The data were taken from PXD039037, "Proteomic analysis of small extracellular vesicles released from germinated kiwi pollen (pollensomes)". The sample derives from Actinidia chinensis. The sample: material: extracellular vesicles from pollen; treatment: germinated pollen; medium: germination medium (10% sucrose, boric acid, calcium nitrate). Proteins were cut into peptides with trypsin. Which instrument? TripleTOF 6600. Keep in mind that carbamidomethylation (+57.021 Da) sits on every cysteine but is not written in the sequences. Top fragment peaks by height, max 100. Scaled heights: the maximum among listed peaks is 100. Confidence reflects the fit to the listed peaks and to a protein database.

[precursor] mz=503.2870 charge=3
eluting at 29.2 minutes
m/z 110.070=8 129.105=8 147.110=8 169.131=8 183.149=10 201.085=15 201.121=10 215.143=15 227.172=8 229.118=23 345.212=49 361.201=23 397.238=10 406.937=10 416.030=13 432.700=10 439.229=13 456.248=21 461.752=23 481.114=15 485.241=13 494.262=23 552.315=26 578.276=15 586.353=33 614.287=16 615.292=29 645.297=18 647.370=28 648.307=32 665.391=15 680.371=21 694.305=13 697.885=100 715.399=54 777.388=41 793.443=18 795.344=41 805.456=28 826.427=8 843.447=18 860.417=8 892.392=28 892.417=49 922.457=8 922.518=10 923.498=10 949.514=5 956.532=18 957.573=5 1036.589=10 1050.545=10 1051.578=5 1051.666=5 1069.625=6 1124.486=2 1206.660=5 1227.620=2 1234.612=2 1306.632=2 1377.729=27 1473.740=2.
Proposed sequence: ITSHLLQELQPTK
Reliability: 99%
Could also be: none
PTMs: none; Calculated mass: 1506.8406 Da; Error: -0.9 ppm; Matched intensity: 45%; Cleavages seen: 9 of 12; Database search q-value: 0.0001; Protein's organism: Actinidia chinensis; Neutral mass: 1506.839 Da
Annotated peaks: y1 147.11 | y3 345.21 | y5 586.35 | y6 715.40 | y7 843.45 | y8 956.53 | y9 1069.63 | y11^2 647.37 | y12^2 697.89 | b2 215.14 | b4 439.23 | b5 552.32 | b6 665.39 | b7 793.44 | b7^2 397.24 | b8^2 461.75 | y4-17 456.25 | y7-17 826.43 | y12-17 1377.73 | H immonium 110.07